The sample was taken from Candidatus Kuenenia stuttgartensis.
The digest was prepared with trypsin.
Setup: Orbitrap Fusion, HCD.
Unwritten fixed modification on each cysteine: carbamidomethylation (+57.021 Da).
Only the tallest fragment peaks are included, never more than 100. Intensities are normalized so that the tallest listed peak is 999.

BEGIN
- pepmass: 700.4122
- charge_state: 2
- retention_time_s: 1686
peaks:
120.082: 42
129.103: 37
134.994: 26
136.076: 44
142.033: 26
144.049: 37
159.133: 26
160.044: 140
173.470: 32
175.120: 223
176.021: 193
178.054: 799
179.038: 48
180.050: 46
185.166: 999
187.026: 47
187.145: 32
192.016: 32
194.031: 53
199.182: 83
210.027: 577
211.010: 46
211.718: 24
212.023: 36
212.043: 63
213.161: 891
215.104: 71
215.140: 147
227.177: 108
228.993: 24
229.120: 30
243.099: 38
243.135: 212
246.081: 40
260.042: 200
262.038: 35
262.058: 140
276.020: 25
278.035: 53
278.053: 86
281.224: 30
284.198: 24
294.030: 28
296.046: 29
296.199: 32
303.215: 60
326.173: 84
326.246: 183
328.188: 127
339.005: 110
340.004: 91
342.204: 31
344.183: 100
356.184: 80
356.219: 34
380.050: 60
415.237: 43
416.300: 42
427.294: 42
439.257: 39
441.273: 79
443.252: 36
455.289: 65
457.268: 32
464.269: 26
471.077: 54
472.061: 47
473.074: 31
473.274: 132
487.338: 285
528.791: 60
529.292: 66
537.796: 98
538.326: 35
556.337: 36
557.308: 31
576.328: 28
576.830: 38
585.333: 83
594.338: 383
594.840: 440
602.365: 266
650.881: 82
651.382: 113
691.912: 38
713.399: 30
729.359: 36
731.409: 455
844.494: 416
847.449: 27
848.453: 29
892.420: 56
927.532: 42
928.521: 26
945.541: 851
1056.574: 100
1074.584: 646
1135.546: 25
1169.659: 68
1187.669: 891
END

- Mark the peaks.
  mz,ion
175.120,y1
185.166,a2
187.145,internal TL-CO
199.182,internal IL-CO
213.161,b2
215.140,internal TL
227.177,internal IL
243.135,internal LE
303.215,y2
326.173,internal LET-H2O
326.246,b3
344.183,internal LET
356.219,internal ILE
416.300,y3
427.294,a4
455.289,b4
457.268,internal ILET
464.269,y8-H2O++
473.274,y8++
487.338,y4
528.791,y9-H2O++
529.292,y9-H2O++ 13C
537.796,y9++
538.326,b5-H2O
556.337,b5
585.333,y5-NH3
594.338,y10++
594.840,y10++ 13C
602.365,y5
650.881,y11++
651.382,y11++ 13C
713.399,y6-H2O
731.409,y6
844.494,y7
927.532,y8-H2O
928.521,y8-NH3
945.541,y8
1056.574,y9-H2O
1074.584,y9
1169.659,y10-H2O
1187.669,y10

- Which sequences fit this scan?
  VILETLEDALKR
ID confidence: 0.99

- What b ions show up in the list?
  b2, b3, b4 and b5.